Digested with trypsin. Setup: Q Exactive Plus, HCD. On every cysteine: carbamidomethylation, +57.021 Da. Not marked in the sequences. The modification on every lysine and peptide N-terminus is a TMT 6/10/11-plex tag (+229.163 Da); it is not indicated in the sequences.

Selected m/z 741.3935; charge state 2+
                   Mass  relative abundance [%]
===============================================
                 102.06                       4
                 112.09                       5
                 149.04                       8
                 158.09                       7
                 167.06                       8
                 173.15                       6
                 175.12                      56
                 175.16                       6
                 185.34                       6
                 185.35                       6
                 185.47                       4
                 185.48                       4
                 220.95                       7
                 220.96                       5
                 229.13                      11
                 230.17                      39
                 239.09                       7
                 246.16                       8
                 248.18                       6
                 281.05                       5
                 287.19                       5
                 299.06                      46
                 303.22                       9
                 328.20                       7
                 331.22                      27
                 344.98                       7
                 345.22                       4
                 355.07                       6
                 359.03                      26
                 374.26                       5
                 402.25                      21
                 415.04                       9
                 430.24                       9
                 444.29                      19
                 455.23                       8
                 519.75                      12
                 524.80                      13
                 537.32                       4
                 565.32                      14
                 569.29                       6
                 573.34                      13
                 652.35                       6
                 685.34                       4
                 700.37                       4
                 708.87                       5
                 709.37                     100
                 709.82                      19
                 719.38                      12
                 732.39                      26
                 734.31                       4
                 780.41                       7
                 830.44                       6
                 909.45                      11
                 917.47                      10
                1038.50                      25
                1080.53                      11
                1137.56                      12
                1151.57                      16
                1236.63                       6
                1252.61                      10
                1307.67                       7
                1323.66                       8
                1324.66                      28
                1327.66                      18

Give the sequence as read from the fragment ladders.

Precursor at m/z 741.3935 and 2+, hence neutral mass 1480.772 Da.

y series, reading in from the C-terminus, initial value water plus a proton (19.018):
y1 175.12: +156.10 = R
y2 246.16: +71.04 = A
y3 345.22: +99.06 = V
y4 444.29: +99.07 = V
y5 573.34: +129.05 = E
y7 830.44: +257.10 = perhaps A + W, or C(+57.02) + P, or E + Q (order unknown)
y8 917.47: +87.03 = S
y9 1080.53: +163.06 = Y
y10 1151.57: +71.04 = A
Subtracting the last y ion from MH+: 330.21 = T with the terminal +229.16

For the b series, read from the N-terminus and start from a proton (1.007):
b1 331.22: +330.21 = T with the terminal +229.16
b2 402.25: +71.03 = A
b3 565.32: +163.07 = Y
b4 652.35: +87.03 = S
b5 780.41: +128.06 = Q
b6 909.45: +129.04 = E
b7 1038.50: +129.05 = E
b8 1137.56: +99.06 = V
b9 1236.63: +99.07 = V
b10 1307.67: +71.04 = A
The whole peptide (MH+ - H2O) lies 156.10 above the last b ion, matching R

The assignment is TAYSQEEVVAR, and calculation gives its mass as 1480.772 Da.

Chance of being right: 99%
Labelled peaks: 102.06 (immonium E); 112.09 (immonium R-NH3); 158.09 (y1-NH3); 175.12 (y1); 229.13 (y2-NH3); 230.17 (intact tag); 246.16 (y2); 303.22 (a1); 328.20 (y3-NH3); 331.22 (b1); 345.22 (y3); 374.26 (a2); 402.25 (b2); 444.29 (y4); 537.32 (a3); 565.32 (b3); 573.34 (y5); 652.35 (b4); 732.39 (parent-H2O 2+); 780.41 (b5); 830.44 (y7); 909.45 (b6); 917.47 (y8); 1038.50 (b7); 1080.53 (y9); 1137.56 (b8); 1151.57 (y10); 1236.63 (b9); 1307.67 (b10)